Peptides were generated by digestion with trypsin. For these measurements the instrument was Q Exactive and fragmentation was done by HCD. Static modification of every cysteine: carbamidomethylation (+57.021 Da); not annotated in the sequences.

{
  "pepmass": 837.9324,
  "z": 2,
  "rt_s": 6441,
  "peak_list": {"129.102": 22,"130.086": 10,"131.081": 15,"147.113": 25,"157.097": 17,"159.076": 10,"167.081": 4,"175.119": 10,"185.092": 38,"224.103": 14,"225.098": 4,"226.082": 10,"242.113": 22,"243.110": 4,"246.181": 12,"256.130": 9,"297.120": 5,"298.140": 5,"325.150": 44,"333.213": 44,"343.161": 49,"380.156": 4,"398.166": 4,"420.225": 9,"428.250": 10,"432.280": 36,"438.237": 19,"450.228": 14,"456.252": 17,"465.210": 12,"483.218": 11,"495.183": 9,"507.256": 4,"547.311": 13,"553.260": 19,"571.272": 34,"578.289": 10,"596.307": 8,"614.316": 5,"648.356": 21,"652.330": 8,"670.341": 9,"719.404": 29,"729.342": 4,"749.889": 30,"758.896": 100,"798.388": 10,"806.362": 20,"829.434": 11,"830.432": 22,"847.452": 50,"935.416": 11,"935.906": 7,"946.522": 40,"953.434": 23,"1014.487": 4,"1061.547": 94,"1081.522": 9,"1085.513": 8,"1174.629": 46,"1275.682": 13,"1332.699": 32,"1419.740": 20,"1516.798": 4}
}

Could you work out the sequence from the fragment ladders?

For precursor m/z 837.9324 and charge 2+: neutral mass 1673.850 Da.

y series, read from the C-terminus, beginning at water plus a proton (19.018):
y1 147.113: +128.095 = K
y2 246.181: +99.068 = V
y3 333.213: +87.032 = S
y4 432.280: +99.067 = V
y5 547.311: +115.031 = D
y6 648.356: +101.045 = T
y8 847.452: +199.096 = possibly A + Q (order not shown)
y9 946.522: +99.070 = V
y10 1061.547: +115.025 = D
y11 1174.629: +113.082 = L/I
y12 1275.682: +101.053 = T
y13 1332.699: +57.017 = G
y14 1419.740: +87.041 = S
y15 1516.798: +97.058 = P
From the end of the y ladder to the whole peptide (MH+): 158.06 = possibly A + S, or G + T (order not shown)

The b series goes from the N-terminus, and its starting value is a proton (1.007):
b2 159.076: +158.069 = possibly A + S, or G + T (order not shown)
b3 256.130: +97.054 = P
b4 343.161: +87.031 = S
b(n) 614.316: +271.155 = residues left unassigned
b(n) 729.342: +115.026 = D

Sequence with mass gaps: <gap 158.069>PSGTLDV<gap 199.096>TDVSVK. L is written for L/I.

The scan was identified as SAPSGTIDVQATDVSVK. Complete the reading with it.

- SA: calculated 158.069, observed 158.069
- QA: calculated 199.096, observed 199.096
Its calculated mass is 1673.847 Da, and the precursor gives 1673.850.

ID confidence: 99%
Fragment matches: 758.896 y15(2+), 1061.547 y10, 847.452 y8, 343.161 b4, 1174.629 y11, 325.150 b4-18, 333.213 y3, 946.522 y9, 185.092 internal-PS, 432.280 y4, 571.272 internal-PSGTID, 1332.699 y13, 749.889 y15-18(2+), 147.113 y1, 242.113 internal-PSG, 129.102 y1-18, 830.432 y8-17, 648.356 y6, 1419.740 y14, 157.097 internal-PS-28, 131.081 a2, 224.103 internal-PSG-18, 547.311 y5, 1275.682 y12, 246.181 y2, 483.218 b6-18, 829.434 y8-18, 159.076 b2, 130.086 y1-17, 256.130 b3, 596.307 b7-18, 614.316 b7, 1516.798 y15, 729.342 b8, 167.081 internal-PS-18